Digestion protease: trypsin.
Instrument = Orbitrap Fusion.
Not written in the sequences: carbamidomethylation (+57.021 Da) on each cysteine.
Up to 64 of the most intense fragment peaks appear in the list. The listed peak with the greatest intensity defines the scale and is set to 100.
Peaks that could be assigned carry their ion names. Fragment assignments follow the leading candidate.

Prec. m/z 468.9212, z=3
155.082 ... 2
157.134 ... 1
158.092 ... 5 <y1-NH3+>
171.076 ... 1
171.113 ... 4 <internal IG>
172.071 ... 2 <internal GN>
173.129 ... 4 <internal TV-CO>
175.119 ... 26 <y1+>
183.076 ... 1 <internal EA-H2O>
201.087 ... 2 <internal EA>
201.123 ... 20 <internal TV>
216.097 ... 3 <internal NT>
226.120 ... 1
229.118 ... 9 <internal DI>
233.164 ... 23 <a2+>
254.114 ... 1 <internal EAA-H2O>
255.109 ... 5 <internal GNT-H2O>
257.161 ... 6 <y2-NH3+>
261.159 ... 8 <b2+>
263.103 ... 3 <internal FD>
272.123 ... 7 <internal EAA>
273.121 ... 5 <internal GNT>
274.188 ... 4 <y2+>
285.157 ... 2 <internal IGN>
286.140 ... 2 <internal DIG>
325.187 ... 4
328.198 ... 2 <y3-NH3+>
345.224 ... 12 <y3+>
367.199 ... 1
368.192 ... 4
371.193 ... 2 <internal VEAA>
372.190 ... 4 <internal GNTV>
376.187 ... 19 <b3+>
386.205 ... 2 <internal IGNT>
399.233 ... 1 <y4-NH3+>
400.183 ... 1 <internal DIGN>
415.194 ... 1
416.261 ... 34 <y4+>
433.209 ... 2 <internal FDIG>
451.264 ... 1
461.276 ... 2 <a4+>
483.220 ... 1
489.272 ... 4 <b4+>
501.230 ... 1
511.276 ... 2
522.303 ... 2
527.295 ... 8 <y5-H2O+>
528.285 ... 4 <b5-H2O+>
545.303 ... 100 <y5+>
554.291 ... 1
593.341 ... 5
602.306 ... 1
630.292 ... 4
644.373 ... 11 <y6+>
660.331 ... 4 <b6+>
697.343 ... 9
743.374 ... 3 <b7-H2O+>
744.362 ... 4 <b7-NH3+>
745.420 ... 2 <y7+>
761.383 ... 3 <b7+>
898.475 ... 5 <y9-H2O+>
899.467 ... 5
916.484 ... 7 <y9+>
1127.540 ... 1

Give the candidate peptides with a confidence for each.
LFDIGNTVEAAVR
Probability: 99%